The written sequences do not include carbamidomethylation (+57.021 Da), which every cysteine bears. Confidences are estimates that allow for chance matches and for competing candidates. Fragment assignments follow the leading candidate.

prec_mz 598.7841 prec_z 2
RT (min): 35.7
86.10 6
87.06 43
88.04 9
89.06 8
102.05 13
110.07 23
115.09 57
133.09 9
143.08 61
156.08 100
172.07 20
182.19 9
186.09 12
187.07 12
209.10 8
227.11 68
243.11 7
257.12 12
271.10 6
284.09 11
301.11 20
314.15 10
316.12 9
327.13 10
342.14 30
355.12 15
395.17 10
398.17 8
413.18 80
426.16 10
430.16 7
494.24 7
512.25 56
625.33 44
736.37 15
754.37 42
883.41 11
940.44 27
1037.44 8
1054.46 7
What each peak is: none made
Best match: unidentified

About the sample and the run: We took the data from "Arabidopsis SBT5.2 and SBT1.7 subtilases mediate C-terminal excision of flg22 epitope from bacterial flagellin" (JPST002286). enzyme=trypsin. The spectra come from Q Exactive, and fragmentation was by HCD.